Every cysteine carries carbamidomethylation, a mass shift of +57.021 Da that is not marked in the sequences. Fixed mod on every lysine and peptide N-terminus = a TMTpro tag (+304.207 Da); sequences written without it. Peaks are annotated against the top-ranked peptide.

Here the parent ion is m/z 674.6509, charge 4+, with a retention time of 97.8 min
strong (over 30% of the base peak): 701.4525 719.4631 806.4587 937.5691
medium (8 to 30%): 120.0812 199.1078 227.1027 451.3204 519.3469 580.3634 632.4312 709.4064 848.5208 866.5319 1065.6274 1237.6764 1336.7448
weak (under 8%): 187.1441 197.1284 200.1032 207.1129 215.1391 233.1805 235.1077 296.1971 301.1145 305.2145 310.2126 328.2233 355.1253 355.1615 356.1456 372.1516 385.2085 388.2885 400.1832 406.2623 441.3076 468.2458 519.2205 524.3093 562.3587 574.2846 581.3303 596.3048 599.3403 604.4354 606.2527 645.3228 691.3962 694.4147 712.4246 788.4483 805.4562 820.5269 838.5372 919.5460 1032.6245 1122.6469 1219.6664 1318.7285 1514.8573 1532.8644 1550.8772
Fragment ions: y4 at 806.4587 | b6 at 937.5691 | b4-H2O at 701.4525 | b4 at 719.4631 | immonium F at 120.0812 | b3 at 632.4312 | y2 at 580.3634 | b5 at 866.5319 | b5-H2O at 848.5208 | b9 at 1237.6764 | b2 at 519.3469 | y3 at 709.4064 | y1 at 451.3204 | b10 at 1336.7448 | b7 at 1065.6274 | int(PE) at 227.1027 | int(PE-CO) at 199.1078 | b8 at 1122.6469 | int(QGD) at 301.1145 | y5 at 919.5460 | b1 at 406.2623 | int(AQGD) at 372.1516 | y4-H2O at 788.4483 | int(IT) at 215.1391 | b9-H2O at 1219.6664 | int(ITL) at 328.2233 | b12-H2O at 1532.8644 | int(AQ) at 200.1032 | b10-H2O at 1318.7285 | y3-H2O at 691.3962 | a5 at 838.5372 | b12 at 1550.8772 | cleaved tag at 305.2145 | int(PEE) at 356.1456 | int(ITL-H2O) at 310.2126 | int(IT-H2O) at 197.1284 | y2-H2O at 562.3587 | int(IT-CO) at 187.1441 | int(QGDV) at 400.1832 | int(SF-CO) at 207.1129 | int(ITLL) at 441.3076 | int(SF) at 235.1077 | a3 at 604.4354 | y6 at 1032.6245 | int(GDVI) at 385.2085
Candidate: TLLSFAQGDVITLLIPEEK
Reliability: highly likely, 90%
Next best: TLLSFAQGDVLTLLIPEEK, less likely, 5%
These differ only by I and L, which have the same mass.
Formula: C112[13C]14H209N23[15N]4O36; Mass error: +1.5 ppm; Intensity explained: 93%; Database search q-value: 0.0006; Observed mass: 2694.574 Da

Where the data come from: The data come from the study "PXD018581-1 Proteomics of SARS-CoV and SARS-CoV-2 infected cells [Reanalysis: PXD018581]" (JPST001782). Recorded for this sample: organism: Homo sapiens; strain: H1299; material: cells. The digesting enzyme was trypsin. Instrument used: Q Exactive HF-X.